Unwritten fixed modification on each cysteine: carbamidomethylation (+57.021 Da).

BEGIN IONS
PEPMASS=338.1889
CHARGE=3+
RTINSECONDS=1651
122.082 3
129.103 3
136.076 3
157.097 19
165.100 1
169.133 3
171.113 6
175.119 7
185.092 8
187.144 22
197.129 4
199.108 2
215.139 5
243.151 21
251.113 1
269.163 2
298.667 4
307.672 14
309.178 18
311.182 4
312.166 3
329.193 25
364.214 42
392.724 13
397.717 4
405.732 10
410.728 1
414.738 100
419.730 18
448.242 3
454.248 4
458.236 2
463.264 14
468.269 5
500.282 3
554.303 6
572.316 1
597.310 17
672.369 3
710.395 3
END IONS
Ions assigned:
- y7++, 414.738
- y6++, 364.214
- y3+, 329.193
- int TL-CO, 187.144
- y4++, 243.151
- a2+, 157.097
- y8+++, 309.178
- y5-NH3+, 597.310
- y5++, 307.672
- y8++, 463.264
- y7-H2O++, 405.732
- b2+, 185.092
- y1+, 175.119
- int PT-CO, 171.113
- int TL, 215.139
- y4-NH3+, 468.269
- y5-H2O++, 298.667
- int TL-H2O, 197.129
- y3-H2O+, 311.182
- int TLER, 500.282
- y3-NH3+, 312.166
- y6-NH3+, 710.395
- int PT, 199.108
- y3++, 165.100
Proposed peptides:
1. SPTLERPGR - 0.99
Mods: none
Elemental formula: C42H73N15O14
Theoretical neutral mass: 1011.5461 Da
Precursor mass error: -1.3 ppm
Intensity explained: 84%
Backbone bonds with an ion: 7 of 8
Taxon: Homo sapiens
Order not fixed by the main ion series: P7-G8

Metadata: Source species: Homo sapiens. These are HCD spectra.